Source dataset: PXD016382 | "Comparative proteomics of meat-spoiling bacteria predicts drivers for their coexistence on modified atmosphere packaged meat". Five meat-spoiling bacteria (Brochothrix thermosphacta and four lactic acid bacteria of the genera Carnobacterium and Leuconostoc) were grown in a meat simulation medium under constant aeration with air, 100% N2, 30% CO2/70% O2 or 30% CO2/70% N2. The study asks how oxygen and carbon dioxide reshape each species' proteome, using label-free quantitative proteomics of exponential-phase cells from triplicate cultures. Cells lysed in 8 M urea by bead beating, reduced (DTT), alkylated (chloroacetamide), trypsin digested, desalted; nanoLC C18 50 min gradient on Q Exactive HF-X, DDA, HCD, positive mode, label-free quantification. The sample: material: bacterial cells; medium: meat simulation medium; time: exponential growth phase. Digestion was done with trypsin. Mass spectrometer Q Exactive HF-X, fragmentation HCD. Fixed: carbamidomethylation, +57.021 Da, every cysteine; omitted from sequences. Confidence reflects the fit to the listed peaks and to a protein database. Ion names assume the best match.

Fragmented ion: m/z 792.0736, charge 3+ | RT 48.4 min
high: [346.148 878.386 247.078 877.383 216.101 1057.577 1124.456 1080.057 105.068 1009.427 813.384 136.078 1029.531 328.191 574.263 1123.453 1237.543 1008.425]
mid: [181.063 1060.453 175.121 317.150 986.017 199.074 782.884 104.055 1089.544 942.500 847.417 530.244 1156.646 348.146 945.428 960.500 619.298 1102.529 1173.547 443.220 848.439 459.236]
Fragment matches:
- 104.055: immonium M
- 175.121: y1
- 199.074: b2-NH3
- 216.101: b2
- 317.150: b3
- 942.500: y18++
- 986.017: y19++
- 1029.531: y20++
- 1057.577: y10
- 1080.057: y21++
- 1156.646: y11
Proposed sequence: SQTSSSTLSAMHVPENLATSAVR [0.90]
Elemental formula: C97H164N30O37S
Calculated mass: 2373.1594 Da
Precursor mass error: +16.6 ppm
Matched intensity: 28%
Cleavages seen: 7 of 22
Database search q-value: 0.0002
Protein: Cysteine desulfurase family protein (RAK27_16265, A0AAW9JX89)
Protein's organism: Carnobacterium maltaromaticum